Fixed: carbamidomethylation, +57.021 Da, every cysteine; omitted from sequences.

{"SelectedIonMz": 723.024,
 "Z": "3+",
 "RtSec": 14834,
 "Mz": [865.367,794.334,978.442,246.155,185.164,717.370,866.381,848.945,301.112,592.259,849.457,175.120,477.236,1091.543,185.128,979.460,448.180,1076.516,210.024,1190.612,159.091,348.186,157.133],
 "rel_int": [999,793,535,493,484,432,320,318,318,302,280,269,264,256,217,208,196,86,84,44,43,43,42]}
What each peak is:
* 348.19 = y3+
* 477.24 = y4+
* 592.26 = y5+
* 794.33 = y7+
* 865.37 = y8+
* 978.44 = y9+
* 1091.54 = y10+
* 1190.61 = y11+
* 301.11 = b3+
* 448.18 = b4+
* 1076.52 = b10+
* 157.13 = int(LA-CO)
* 185.13 = int(LA)
Rank 1: GDQFISSELVLLAAMDENSK [firm, 99%]
Modified residues: none; Elemental formula: C93H151N23O34S; Theoretical neutral mass: 2166.0515 Da; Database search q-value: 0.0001; From protein: Chaperone protein ClpB (clpB, Q88Q71); Protein positions: 102-121; Species: Pseudomonas putida; Measured neutral mass: 2166.050 Da; Order taken from the database: G1-Q3, I5-L9, A14-M15, N18-K20

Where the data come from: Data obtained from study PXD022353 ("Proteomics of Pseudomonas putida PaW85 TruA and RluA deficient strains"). Source organism: Pseudomonas putida KT2440. Sample conditions: strain: PaW85 (KT2440 isogenic); material: whole cells; genotype: rluA deletion; medium: M9 glucose + casamino acids; time: mid-log phase. Enzyme used for proteolysis: trypsin. What were the spectra measured on? LTQ Orbitrap XL.